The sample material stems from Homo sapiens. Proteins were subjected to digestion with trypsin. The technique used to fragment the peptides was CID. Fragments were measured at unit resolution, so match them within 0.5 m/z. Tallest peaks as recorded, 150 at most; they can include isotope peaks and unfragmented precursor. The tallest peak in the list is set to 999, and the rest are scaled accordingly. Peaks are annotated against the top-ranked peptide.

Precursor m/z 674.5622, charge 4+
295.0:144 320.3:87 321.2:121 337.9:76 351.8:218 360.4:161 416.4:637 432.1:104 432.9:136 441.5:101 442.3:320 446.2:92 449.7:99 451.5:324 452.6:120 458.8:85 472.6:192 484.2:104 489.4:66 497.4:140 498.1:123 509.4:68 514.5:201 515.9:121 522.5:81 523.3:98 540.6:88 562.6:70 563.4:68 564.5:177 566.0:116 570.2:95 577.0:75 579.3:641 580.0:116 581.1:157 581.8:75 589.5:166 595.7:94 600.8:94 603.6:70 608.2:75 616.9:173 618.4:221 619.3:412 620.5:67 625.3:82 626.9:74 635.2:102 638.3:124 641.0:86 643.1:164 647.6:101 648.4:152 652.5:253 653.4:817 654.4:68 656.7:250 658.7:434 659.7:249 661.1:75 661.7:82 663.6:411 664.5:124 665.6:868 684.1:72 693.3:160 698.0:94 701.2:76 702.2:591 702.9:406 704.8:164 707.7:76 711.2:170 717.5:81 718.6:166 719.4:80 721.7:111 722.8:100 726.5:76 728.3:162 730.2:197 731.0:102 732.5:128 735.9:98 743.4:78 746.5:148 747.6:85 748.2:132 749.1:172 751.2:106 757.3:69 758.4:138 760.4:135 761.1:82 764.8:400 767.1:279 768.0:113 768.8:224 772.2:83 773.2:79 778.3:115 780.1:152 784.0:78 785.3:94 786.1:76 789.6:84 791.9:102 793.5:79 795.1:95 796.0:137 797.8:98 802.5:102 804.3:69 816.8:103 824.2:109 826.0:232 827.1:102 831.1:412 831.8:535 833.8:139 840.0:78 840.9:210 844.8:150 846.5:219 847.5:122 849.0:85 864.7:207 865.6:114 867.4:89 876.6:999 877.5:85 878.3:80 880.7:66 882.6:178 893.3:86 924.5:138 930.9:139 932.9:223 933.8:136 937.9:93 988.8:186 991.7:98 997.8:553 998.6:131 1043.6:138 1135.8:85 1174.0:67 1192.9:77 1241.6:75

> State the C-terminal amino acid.
Arginine, i.e. R.

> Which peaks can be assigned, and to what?
826.0 y12++, 876.6 y13++, 997.8 y15++, 665.6 y15+++, 442.3 b1+, 589.5 b2+, 416.4 b4++, 581.1 b7++, 702.9 b9++

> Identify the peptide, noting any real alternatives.
[TMTpro]-HFIEITDDQFDFHTYC[Carbamidomethyl]M[Oxidation]R
Match confidence: 99%
Also possible: n/a

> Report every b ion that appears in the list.
b1, b2, b4, b7 and b9.

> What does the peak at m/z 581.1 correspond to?
m/z 581.1 is b7++: the first 7 residues (HFIEITD), charge 2+.